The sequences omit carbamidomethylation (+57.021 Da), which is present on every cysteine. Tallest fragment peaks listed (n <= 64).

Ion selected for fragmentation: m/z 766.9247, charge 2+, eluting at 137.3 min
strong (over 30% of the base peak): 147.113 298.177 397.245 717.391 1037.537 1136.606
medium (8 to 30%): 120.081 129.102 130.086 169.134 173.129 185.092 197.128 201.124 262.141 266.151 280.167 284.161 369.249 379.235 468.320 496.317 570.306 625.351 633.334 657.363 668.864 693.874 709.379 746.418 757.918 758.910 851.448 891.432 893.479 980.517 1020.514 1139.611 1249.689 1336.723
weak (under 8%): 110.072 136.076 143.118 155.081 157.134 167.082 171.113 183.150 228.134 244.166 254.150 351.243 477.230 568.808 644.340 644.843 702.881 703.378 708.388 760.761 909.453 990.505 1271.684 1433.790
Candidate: VPSLVGSFIRSQN(+0.98)K
Probability: 98%
Lower-ranked matches: nothing close
Formula: C68H113N19O21; Theoretical neutral mass: 1531.8358 Da; Precursor mass error: -0.6 ppm; Bonds covered: 12 of 13
Fragment ions: {"120.081": "immonium F", "129.102": "y1-H2O+", "130.086": "y1-NH3+", "147.113": "y1+", "167.082": "PS-H2O internal", "169.134": "a2+", "173.129": "SL-CO internal", "185.092": "PS internal", "197.128": "b2+", "201.124": "SL internal", "262.141": "y2+", "266.151": "b3-H2O+", "280.167": "PSL-H2O internal", "284.161": "b3+", "298.177": "PSL internal", "369.249": "a4+", "379.235": "b4-H2O+", "397.245": "b4+", "468.320": "a5+", "477.230": "y4+", "496.317": "b5+", "568.808": "y10++", "625.351": "y11++", "633.334": "y5+", "668.864": "y12++", "693.874": "b13++", "708.388": "y13-H2O++", "717.391": "y13++", "746.418": "y6+", "757.918": "prec-H2O++", "893.479": "y7+", "980.517": "y8+", "1020.514": "y9-NH3+", "1037.537": "y9+", "1136.606": "y10+", "1249.689": "y11+", "1336.723": "y12+", "1433.790": "y13+"}

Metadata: The analysed material came from Homo sapiens. Experimental condition: method: Q Exactive, LC-MS/MS. Peptides were produced with trypsin as the protease. Ion dissociation was performed by HCD.